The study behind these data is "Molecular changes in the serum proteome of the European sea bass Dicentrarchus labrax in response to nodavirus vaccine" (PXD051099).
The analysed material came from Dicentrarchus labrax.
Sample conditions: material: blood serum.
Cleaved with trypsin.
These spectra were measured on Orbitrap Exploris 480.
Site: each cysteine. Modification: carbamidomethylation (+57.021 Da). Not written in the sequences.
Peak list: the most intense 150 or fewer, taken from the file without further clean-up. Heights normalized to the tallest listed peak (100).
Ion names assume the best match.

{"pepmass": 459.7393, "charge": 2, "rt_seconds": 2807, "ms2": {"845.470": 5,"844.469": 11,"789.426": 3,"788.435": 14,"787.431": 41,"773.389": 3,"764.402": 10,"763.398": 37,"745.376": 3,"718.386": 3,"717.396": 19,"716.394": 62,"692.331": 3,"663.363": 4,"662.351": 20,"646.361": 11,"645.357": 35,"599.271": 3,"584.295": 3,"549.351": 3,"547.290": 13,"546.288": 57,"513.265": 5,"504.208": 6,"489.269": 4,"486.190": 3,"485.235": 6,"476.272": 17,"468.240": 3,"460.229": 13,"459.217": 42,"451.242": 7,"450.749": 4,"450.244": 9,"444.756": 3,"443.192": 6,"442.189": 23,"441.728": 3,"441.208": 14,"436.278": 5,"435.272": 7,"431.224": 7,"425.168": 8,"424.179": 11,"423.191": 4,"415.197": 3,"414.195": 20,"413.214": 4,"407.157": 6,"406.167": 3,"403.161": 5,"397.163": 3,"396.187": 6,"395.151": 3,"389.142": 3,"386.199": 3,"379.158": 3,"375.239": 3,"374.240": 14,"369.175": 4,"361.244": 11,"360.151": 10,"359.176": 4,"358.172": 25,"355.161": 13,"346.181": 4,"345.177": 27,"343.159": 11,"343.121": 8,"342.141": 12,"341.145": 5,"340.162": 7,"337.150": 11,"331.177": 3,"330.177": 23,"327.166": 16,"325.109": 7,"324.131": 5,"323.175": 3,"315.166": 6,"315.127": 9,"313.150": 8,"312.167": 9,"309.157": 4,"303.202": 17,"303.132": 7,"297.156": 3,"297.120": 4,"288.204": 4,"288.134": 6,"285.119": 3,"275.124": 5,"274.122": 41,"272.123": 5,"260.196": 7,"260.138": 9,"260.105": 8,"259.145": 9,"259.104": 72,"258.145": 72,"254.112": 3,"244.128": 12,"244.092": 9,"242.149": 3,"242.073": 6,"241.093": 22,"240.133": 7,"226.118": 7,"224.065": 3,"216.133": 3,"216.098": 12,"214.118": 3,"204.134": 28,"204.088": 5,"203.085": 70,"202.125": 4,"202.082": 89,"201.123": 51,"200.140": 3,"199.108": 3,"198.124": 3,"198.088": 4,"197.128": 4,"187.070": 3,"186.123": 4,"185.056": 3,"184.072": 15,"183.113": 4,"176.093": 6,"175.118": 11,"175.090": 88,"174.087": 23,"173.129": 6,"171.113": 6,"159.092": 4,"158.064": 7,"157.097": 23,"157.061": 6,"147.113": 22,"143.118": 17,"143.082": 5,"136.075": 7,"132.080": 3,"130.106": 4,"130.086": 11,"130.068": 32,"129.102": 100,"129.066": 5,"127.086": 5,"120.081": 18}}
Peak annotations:
| m/z | ion |
|---|---|
| 147.113 | y1 |
| 204.134 | y2 |
| 303.202 | y3 |
| 374.240 | y4 |
| 489.269 | y5 |
| 546.288 | y6 |
| 645.357 | y7 |
| 716.394 | y8 |
| 787.431 | y9 |
| 274.122 | b3 |
| 129.102 | y1-H2O |
| 130.086 | y1-NH3 |
| 186.123 | y2-H2O |
| 175.090 | a2 |
| 242.149 | int. AAV |
| 244.092 | int. GDA |
| 272.123 | int. VGD |
| 343.159 | int. AVGD |
| 130.106 | y1-H2O 13C |
| 176.093 | a2 13C |
| 275.124 | b3 13C |
| 547.290 | y6 13C |
| 646.361 | y7 13C |
| 717.396 | y8 13C |
| 788.435 | y9 13C |
Call: MAAVGDAVGK, almost certain
Elemental formula: C38H67N11O13S
Calculated monoisotopic mass: 917.4641 Da
Cleavages seen: 9 of 9
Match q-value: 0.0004
From protein: Globin domain-containing protein (LOC127357144, A0A8P4KR17)
Species: Dicentrarchus labrax
Termini: one end was not made by the enzyme